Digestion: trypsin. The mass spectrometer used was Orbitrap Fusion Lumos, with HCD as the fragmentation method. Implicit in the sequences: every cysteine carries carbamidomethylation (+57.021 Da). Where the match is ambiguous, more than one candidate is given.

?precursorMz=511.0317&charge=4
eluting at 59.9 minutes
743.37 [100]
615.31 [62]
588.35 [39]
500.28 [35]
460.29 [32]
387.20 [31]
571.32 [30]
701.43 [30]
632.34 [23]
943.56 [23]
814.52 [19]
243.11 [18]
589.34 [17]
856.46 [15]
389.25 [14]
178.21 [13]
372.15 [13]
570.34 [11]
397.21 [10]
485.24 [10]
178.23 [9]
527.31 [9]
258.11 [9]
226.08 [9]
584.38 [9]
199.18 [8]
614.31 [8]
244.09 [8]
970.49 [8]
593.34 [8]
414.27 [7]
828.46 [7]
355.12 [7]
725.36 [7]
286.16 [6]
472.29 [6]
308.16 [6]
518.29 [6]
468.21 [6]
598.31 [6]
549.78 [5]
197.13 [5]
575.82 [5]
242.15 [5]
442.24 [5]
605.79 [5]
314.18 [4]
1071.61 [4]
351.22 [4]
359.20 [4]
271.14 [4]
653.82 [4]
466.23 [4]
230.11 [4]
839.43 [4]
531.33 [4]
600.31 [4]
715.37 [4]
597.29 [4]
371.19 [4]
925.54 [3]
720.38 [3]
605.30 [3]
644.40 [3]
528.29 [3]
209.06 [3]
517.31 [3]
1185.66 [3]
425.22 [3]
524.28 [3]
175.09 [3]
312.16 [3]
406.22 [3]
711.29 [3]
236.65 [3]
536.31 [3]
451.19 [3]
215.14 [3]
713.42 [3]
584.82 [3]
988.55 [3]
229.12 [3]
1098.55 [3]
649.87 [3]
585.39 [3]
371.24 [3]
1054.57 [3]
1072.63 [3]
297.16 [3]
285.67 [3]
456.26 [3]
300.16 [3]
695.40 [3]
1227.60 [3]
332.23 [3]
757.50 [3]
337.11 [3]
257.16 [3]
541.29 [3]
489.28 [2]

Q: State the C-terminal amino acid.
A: K = lysine.

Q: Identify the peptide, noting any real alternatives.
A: RETLDQINQELIQAK(gg)K, probability 99%

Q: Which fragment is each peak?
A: 743.37 [b6], 615.31 [b5], 588.35 [y4], 500.28 [b4], 460.29 [y3], 387.20 [b3], 571.32 [y4-NH3], 701.43 [y5], 632.34 [b15+++], 943.56 [y7], 814.52 [y6], 243.11 [NQ internal], 856.46 [b7], 389.25 [y2], 372.15 [NQE internal], 570.34 [y4-H2O], 485.24 [INQE internal], 527.31 [y8-H2O++], 258.11 [QE internal], 614.31 [b10++], 244.09 [DQ internal], 970.49 [b8], 593.34 [y9++], 828.46 [a7], 725.36 [b6-H2O], 286.16 [b2], 472.29 [y7++], 308.16 [b5++], 549.78 [b9++], 197.13 [TL-H2O internal], 242.15 [QI internal], 442.24 [QAK(gg) internal], 605.79 [b10-NH3++], 314.18 [AK(gg) internal], 1071.61 [y8], 351.22 [y5++], 359.20 [a3], 230.11 [QE-CO internal], 839.43 [b7-NH3], 715.37 [a6], 371.19 [QEL internal], 925.54 [y7-H2O], 605.30 [b10-H2O++], 1185.66 [y9], 536.31 [y8++], 215.14 [TL internal], 584.82 [y9-NH3++], 229.12 [LD internal], 1098.55 [b9], 649.87 [y10++], 371.24 [y2-H2O], 1227.60 [b10]

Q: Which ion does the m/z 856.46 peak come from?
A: At m/z 856.46 the ion is b7, which denotes the first 7 residues (RETLDQI), charge 1+.

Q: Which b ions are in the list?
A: b2, b3, b4, b5, b6, b7, b8, b9, b10 and b15.

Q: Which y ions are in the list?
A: y2, y3, y4, y5, y6, y7, y8, y9 and y10.

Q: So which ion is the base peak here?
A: What appears at m/z 743.37 is b6, namely the first 6 residues (RETLDQ), charge 1+.